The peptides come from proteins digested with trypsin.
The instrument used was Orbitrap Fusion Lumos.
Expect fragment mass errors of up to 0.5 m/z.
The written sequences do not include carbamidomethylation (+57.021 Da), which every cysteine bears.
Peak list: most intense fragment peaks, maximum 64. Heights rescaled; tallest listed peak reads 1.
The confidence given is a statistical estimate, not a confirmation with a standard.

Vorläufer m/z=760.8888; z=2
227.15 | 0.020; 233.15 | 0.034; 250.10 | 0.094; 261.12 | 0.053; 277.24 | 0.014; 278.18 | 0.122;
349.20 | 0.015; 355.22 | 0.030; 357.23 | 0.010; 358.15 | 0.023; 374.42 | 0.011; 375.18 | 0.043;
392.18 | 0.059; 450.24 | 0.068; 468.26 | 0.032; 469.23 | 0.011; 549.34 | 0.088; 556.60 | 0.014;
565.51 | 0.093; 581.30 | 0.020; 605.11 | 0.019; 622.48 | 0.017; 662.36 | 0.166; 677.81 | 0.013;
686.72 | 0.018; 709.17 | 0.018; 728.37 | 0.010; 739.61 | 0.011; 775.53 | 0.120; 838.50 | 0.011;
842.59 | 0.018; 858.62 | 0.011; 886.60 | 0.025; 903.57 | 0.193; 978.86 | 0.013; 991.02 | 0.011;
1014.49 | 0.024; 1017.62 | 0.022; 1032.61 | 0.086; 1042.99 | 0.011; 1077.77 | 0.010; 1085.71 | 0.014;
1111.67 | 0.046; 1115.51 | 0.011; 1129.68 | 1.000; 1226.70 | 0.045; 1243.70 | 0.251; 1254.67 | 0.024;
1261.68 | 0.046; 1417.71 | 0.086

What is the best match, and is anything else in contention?
NYNPEQILVTSSR
Confidence: 0.99

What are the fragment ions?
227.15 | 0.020 unassigned; 233.15 | 0.034 unassigned; 250.10 | 0.094 a2; 261.12 | 0.053 b2-NH3; 277.24 | 0.014 unassigned; 278.18 | 0.122 b2;
349.20 | 0.015 y3; 355.22 | 0.030 unassigned; 357.23 | 0.010 unassigned; 358.15 | 0.023 unassigned; 374.42 | 0.011 unassigned; 375.18 | 0.043 b3-NH3;
392.18 | 0.059 b3; 450.24 | 0.068 y4; 468.26 | 0.032 unassigned; 469.23 | 0.011 unassigned; 549.34 | 0.088 y5; 556.60 | 0.014 unassigned;
565.51 | 0.093 y10++; 581.30 | 0.020 unassigned; 605.11 | 0.019 unassigned; 622.48 | 0.017 unassigned; 662.36 | 0.166 y6; 677.81 | 0.013 unassigned;
686.72 | 0.018 unassigned; 709.17 | 0.018 unassigned; 728.37 | 0.010 b6-H2O; 739.61 | 0.011 unassigned; 775.53 | 0.120 y7; 838.50 | 0.011 unassigned;
842.59 | 0.018 unassigned; 858.62 | 0.011 unassigned; 886.60 | 0.025 y8-NH3; 903.57 | 0.193 y8; 978.86 | 0.013 unassigned; 991.02 | 0.011 unassigned;
1014.49 | 0.024 y9-H2O; 1017.62 | 0.022 unassigned; 1032.61 | 0.086 y9; 1042.99 | 0.011 unassigned; 1077.77 | 0.010 unassigned; 1085.71 | 0.014 unassigned;
1111.67 | 0.046 y10-H2O; 1115.51 | 0.011 unassigned; 1129.68 | 1.000 y10; 1226.70 | 0.045 y11-NH3; 1243.70 | 0.251 y11; 1254.67 | 0.024 unassigned;
1261.68 | 0.046 unassigned; 1417.71 | 0.086 unassigned

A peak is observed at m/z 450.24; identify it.
The peak at m/z 450.24 belongs to y4, i.e. the last 4 residues (TSSR), charge 1+.